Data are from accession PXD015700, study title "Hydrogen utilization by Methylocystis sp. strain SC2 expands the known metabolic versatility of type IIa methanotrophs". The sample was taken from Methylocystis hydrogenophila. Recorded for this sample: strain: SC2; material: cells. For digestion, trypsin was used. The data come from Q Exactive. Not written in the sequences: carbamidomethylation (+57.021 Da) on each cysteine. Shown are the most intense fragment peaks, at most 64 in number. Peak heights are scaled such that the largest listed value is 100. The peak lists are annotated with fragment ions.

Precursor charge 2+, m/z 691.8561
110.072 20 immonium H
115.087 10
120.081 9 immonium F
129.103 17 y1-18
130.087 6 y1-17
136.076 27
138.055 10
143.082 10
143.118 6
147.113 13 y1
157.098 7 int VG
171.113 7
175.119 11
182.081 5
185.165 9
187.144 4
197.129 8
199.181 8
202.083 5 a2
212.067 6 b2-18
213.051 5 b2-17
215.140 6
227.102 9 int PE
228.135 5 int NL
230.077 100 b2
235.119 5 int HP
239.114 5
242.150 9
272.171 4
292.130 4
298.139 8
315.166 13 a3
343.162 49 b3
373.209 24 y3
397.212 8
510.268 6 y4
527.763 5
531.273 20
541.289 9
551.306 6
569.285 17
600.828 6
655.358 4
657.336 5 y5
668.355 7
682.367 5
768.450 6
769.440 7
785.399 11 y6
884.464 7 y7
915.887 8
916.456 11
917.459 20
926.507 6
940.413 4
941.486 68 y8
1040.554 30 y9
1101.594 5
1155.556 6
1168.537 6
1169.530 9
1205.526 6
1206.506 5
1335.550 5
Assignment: DNLVGVQFHPEK [0.99]
Modified residues: none
Molecular formula: C62H95N17O19
Mass error: -1.0 ppm
Share of listed intensity explained: 55%
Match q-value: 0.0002
Residues the ladder does not order: D1-N2, P10-E11